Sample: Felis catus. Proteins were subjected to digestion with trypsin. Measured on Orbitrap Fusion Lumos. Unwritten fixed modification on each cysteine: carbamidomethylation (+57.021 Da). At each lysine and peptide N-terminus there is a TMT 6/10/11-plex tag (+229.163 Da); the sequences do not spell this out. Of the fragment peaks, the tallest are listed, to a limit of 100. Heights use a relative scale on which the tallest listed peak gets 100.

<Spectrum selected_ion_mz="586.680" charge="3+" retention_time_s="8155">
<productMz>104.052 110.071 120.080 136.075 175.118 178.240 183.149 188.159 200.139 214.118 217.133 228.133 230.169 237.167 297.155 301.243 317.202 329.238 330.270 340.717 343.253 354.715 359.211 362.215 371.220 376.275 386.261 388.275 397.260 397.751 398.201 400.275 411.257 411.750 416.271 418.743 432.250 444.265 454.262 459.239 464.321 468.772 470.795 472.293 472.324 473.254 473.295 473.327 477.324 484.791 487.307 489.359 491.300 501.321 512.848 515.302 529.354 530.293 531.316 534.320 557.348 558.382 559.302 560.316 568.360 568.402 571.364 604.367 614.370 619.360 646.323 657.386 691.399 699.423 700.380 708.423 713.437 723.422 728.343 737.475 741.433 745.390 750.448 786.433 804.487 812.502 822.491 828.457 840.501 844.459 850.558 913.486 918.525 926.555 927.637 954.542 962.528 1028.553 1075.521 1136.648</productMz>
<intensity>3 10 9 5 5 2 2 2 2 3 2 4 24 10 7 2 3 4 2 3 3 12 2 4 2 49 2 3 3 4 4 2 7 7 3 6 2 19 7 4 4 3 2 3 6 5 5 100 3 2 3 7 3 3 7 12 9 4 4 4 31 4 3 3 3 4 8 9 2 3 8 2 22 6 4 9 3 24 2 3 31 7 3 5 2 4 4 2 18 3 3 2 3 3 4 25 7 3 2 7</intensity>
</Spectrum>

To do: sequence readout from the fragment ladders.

Precursor: m/z 586.680; charge: 3+; neutral mass: 1757.018 Da.

The y series is read from the C-terminus and starts from water plus a proton (19.018):
y1 376.275: +357.257 = K(+229.16)
y2 473.327: +97.052 = P
y3 604.367: +131.040 = M
y4 691.399: +87.032 = S
y5 804.487: +113.088 = L/I
y6 918.525: +114.038 = N
From the final y ion to the whole peptide (MH+): 839.50 = a gap that this step does not resolve

The b ions, taken from the N-terminus, build up from a proton (1.007):
b1 329.238: +328.231 = V with the terminal +229.16
b2 444.265: +115.027 = D
b3 557.348: +113.083 = L/I
b5 741.433: +184.085 = possibly P + S (order not shown)
b6 840.501: +99.068 = V
b7 954.542: +114.041 = N

These steps get as far as VDL[gap 184.085]VNLSMPK, leaving the gaps open. L is written for L/I.

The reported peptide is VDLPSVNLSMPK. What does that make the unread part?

- PS: calculated 184.085, observed 184.085
The peptide's calculated mass is 1757.016 Da.

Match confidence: 0.99
Matched peaks:
  104.052 immonium M
  200.139 int NL-CO
  214.118 int VN
  228.133 int NL
  230.169 cleaved tag
  237.167 y(2)²⁺
  301.243 a(1)
  329.238 b(1)
  376.275 y(1)
  398.201 int PSVN
  416.271 a(2)
  444.265 b(2)
  473.327 y(2)
  529.354 a(3)
  557.348 b(3)
  604.367 y(3)
  691.399 y(4)
  713.437 a(5)
  723.422 b(5)-H2O
  741.433 b(5)
  804.487 y(5)
  812.502 a(6)
  822.491 b(6)-H2O
  840.501 b(6)
  918.525 y(6)
  926.555 a(7)
  954.542 b(7)
  1136.648 b(9)-H2O